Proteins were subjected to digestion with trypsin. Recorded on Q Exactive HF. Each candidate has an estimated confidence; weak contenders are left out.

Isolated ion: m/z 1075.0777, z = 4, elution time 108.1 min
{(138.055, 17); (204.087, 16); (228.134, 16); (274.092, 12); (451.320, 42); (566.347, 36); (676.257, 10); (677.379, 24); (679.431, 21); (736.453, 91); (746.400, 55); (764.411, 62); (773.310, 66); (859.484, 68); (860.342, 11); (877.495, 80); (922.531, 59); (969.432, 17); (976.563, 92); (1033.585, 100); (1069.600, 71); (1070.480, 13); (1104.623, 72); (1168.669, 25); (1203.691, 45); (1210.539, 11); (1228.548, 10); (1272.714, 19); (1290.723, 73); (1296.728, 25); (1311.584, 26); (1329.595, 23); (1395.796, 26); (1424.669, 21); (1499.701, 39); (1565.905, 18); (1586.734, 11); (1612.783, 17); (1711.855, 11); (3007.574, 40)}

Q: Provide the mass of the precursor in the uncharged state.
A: 4296.282 Da = 4 × (m/z − 1.00728).

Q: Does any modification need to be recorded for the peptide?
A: Yes, the peptide is modified: a TMTpro tag on the N-terminus and a TMTpro tag on K37.

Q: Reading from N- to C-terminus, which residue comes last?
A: Lysine, i.e. K.

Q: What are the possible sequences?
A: (tmtpro)-EGSVSIVGAVSPPGGDFSDPVTSATLGIVQVFWGLDK(tmtpro)
Confidence: 0.99

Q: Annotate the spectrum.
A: 1033.585 (b8); 976.563 (b7); 736.453 (y4); 877.495 (b6); 1290.723 (b11); 1104.623 (b9); 1069.600 (y6); 859.484 (b6-H2O); 764.411 (b5); 922.531 (y5); 746.400 (b5-H2O); 1203.691 (b10); 451.320 (y1); 3007.574 (y26); 566.347 (y2); 1395.796 (y9); 1296.728 (y8); 1168.669 (y7); 677.379 (b4); 679.431 (y3); 1272.714 (b11-H2O); 1565.905 (y11); 228.134 (int VQ)

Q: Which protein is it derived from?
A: V-type proton ATPase catalytic subunit A (Atp6v1a, A0A1W2Q641), residues 447 to 483.

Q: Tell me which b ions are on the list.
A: b4, b5, b6, b7, b8, b9, b10 and b11.

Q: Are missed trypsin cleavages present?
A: Missed sites: 0.